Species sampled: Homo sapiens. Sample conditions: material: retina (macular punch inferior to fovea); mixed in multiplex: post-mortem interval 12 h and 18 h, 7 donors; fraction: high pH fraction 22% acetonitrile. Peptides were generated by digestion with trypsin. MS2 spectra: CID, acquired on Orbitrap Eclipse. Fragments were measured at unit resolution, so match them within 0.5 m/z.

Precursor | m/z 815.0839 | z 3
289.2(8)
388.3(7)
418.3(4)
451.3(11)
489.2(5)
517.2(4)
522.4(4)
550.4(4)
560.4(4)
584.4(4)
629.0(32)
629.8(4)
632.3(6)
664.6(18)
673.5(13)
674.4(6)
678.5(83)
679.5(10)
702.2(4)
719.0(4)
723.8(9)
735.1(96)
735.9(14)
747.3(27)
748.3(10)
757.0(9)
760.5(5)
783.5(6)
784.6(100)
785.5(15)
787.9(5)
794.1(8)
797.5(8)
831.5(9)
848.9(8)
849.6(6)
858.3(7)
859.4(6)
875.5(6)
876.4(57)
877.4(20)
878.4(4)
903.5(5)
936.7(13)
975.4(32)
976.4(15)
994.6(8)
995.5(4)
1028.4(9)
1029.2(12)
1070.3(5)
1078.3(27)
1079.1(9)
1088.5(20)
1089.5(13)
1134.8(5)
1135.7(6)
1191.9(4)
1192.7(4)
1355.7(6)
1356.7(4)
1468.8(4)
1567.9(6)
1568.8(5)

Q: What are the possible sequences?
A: [+304.2071]-IAALSAYDM[+15.9949]VLVEDDEVNR
Estimated confidence: firm

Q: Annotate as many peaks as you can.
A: y(2) (289.2) | y(3) (388.3) | y(4) (517.2) | y(5) (632.3) | y(6) (747.3) | y(7) (876.4) | y(8) (975.4) | y(9) (1088.5) | b(1) (418.3) | b(2) (489.2) | b(3) (560.4) | b(4) (673.5) | b(5) (760.5) | b(6) (831.5) | b(7) (994.6) | b(9)(2+) (629.0) | b(10) (1355.7) | b(10)(2+) (678.5) | b(11) (1468.8) | b(11)(2+) (735.1) | b(12) (1567.9) | b(12)(2+) (784.6) | b(16)(2+) (1028.4) | b(17)(2+) (1078.3) | y(7)-18 (858.3) | b(4)+i (674.4) | y(6)+i (748.3) | y(7)+i (877.4) | y(8)+i (976.4) | b(7)+i (995.5) | y(9)+i (1089.5) | b(10)+i (1356.7) | b(12)+i (1568.8)

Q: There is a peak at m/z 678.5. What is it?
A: That peak, m/z 678.5, is b(10)(2+): the first 10 residues (IAALSAYDMV), charge 2+.

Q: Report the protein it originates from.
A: Guanine nucleotide-binding protein G(t) subunit alpha-1 (GNAT1, P11488), residues 220 to 238.